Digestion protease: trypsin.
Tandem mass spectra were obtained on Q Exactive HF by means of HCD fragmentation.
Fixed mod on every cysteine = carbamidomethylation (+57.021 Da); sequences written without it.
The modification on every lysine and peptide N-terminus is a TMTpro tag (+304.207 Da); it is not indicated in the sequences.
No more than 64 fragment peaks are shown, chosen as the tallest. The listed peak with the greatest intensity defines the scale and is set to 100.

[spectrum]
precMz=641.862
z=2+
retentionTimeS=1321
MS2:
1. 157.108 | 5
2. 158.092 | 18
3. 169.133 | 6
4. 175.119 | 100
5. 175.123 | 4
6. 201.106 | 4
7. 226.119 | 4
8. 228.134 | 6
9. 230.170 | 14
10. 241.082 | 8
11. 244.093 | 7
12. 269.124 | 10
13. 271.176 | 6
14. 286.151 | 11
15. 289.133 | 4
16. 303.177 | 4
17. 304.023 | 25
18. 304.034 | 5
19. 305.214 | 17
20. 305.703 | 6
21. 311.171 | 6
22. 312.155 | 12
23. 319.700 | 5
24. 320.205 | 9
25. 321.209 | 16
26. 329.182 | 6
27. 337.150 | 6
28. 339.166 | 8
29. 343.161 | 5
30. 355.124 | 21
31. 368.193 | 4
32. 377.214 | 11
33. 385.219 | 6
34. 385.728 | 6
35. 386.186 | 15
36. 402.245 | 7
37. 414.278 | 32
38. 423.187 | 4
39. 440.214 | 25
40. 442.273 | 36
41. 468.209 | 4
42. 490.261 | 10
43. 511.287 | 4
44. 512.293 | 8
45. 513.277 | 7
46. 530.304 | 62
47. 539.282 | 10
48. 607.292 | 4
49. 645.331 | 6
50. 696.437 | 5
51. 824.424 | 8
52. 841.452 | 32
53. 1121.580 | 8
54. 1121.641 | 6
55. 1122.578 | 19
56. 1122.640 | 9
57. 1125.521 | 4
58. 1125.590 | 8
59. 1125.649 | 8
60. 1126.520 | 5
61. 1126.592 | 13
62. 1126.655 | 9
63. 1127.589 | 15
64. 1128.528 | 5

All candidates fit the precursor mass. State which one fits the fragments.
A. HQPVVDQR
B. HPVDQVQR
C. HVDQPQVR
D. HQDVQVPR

B, peptide HPVDQVQR.

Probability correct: 0.99
Ion assignments: 175.119 (y1), 303.177 (y2), 402.245 (y3), 530.304 (y4), 645.331 (y5), 841.452 (y7), 442.273 (b1), 377.214 (b4(2+)), 157.108 (y1-H2O), 158.092 (y1-NH3), 286.151 (y2-NH3), 385.219 (y3-NH3), 512.293 (y4-H2O), 513.277 (y4-NH3), 824.424 (y7-NH3), 414.278 (a1), 228.134 (internal QV), 244.093 (internal DQ), 312.155 (internal PVD), 343.161 (internal VDQ), 440.214 (internal PVDQ), 539.282 (internal PVDQV), 305.214 (tag ion)